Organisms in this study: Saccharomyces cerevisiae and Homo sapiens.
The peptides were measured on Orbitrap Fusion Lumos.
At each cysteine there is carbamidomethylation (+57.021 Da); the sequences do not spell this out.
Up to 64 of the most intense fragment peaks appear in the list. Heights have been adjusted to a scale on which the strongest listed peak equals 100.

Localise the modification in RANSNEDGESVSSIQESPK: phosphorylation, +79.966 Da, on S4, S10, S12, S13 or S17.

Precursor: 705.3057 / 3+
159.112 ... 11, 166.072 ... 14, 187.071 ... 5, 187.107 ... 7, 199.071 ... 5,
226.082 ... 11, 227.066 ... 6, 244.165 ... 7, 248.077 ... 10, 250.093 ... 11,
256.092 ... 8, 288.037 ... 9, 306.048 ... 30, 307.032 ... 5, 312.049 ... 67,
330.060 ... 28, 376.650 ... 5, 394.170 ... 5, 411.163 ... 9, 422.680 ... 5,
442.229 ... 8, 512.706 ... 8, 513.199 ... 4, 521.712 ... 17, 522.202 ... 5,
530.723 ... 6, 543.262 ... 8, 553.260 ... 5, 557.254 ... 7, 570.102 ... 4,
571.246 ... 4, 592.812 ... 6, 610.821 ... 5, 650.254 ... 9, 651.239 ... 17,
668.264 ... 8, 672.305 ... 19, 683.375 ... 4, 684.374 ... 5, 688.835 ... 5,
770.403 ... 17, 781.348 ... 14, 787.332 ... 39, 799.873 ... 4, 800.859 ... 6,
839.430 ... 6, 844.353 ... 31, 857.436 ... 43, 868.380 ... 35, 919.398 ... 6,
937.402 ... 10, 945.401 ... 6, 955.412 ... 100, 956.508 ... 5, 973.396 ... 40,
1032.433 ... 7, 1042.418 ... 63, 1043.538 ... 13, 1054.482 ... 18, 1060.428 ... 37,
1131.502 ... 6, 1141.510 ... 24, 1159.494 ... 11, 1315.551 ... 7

Modification at S17 explains y3 at 411.163, y5 at 668.264 and y6 at 781.348; modification at S13 does not. y3 at 411.163, y6 at 781.348 and y7 at 868.380 can be matched with the modification on S17, but not with it on S12. Ion evidence (y7 at 868.380, y9 at 1054.482 and b10 at 1060.428) fits S17, not S10. The modification is placed on S17, which gives RANSNEDGESVSSIQES[Phospho]PK.

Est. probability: 0.99
Annotation: 955.412 = y8; 1042.418 = b10-H2O; 857.436 = y8-H3PO4; 973.396 = b9; 787.332 = b7; 1060.428 = b10; 868.380 = y7; 844.353 = b8; 1141.510 = y10; 672.305 = b6; 1054.482 = y9; 521.712 = b10-H2O 2+; 651.239 = y5-NH3; 770.403 = y7-H3PO4; 781.348 = y6; 1043.538 = y10-H3PO4; 1159.494 = b11; 159.112 = internal-SV-CO; 937.402 = y8-H2O; 650.254 = y5-H2O; 411.163 = y3; 442.229 = y4-H3PO4; 668.264 = y5; 543.262 = b5; 187.107 = internal-SV; 244.165 = y2; 1315.551 = b13-H2O; 1032.433 = a10; 945.401 = a9; 530.723 = b10 2+; 1131.502 = a11; 422.680 = b8 2+; 394.170 = b7 2+; 956.508 = y9-H3PO4; 187.071 = internal-GE; 522.202 = y4-H2O; 683.375 = y6-H3PO4